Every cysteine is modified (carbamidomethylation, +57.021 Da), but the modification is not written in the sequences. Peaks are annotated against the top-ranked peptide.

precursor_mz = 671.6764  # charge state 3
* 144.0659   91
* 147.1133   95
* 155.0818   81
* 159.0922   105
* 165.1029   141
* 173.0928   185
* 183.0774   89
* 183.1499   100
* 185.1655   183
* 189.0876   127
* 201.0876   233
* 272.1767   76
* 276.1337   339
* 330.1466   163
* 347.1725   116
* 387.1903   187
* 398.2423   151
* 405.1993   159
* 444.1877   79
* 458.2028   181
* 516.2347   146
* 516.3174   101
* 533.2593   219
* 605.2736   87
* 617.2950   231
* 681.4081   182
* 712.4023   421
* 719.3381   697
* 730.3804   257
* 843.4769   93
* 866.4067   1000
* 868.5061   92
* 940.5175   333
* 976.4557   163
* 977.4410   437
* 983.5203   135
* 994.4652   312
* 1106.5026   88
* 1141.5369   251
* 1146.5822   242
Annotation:
147.1133,y1
617.2950,y5
730.3804,y6
940.5175,y8
185.1655,a2
Putative peptide: LVEYHQMTAPLIGYYSK - 90%
Modified residues: none
Error: -0.2 ppm
Explained intensity: 13%
Bond coverage: 4 of 16
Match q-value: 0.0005
Protein: Adenylate kinase (adk, A0A7H8UJV8)
Residues: 168-184
Residues the ladder does not order: L1-A9, P10-L11, G13-S16

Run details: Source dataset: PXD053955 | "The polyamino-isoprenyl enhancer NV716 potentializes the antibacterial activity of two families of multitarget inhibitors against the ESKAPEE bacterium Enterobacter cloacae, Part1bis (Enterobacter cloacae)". organism=Enterobacter cloacae. The study tests whether the membrane-permeabilizing enhancer NV716 lets oxadiazolone (OX) and cyclipostin/cyclophostin (CyC) inhibitors act on Enterobacter cloacae. It identifies their protein targets by click-chemistry activity-based protein profiling. Cultures were treated with alkyne probes iBPyneOX or CyC32yne plus NV716, or DMSO plus NV716 as the control. Biotin-clicked proteins were enriched on streptavidin and compared by label-free quantification. The protein sample was treated with trypsin for digestion. Acquisition instrument: Q Exactive Plus. Multiply charged fragments may be listed at their singly charged m/z, since the data were charge-deconvoluted.